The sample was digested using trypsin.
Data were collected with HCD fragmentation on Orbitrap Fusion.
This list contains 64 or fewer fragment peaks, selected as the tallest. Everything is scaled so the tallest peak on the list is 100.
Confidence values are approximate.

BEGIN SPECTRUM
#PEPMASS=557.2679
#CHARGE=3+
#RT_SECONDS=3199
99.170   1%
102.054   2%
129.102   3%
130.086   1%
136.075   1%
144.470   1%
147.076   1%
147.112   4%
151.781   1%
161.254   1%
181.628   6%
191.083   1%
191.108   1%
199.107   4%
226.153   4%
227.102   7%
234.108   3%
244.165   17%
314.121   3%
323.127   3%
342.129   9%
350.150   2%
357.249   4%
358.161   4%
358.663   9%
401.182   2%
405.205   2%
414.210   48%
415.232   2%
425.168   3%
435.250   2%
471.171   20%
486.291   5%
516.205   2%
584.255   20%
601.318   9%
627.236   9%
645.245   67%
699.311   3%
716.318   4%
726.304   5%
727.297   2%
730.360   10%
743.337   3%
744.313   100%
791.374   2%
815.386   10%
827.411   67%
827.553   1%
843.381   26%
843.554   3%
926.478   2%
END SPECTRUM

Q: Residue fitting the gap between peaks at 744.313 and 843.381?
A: The spacing of 99.068 matches valine (V), whose residue mass is 99.068.

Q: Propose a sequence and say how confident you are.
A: EDREDVVPEDELPK (99%)

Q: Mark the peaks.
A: a1 102.054 | y1-H2O 129.102 | y1-NH3 130.086 | y1 147.112 | PE-CO internal 199.107 | y2-H2O 226.153 | PE internal 227.102 | y2 244.165 | b5-H2O(2+) 314.121 | b5(2+) 323.127 | PED internal 342.129 | y3 357.249 | DEL internal 358.161 | y7-H2O(2+) 405.205 | y7(2+) 414.210 | PEDE internal 471.171 | y4 486.291 | DRED internal 516.205 | PEDEL internal 584.255 | y5 601.318 | b5-H2O 627.236 | b5 645.245 | a6 716.318 | b6-H2O 726.304 | y6 730.360 | b6 744.313 | a7 815.386 | y7 827.411 | b7 843.381 | y8 926.478

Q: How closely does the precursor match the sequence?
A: We calculate m/z 557.2687, so the error is -1.4 ppm.

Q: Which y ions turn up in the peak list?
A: y1, y2, y3, y4, y5, y6, y7 and y8.

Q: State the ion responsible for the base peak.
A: At m/z 744.313: b6, corresponding to the first 6 residues (EDREDV), charge 1+.

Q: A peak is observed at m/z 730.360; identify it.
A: m/z 730.360 is due to y6, that is, the last 6 residues (EDELPK), charge 1+.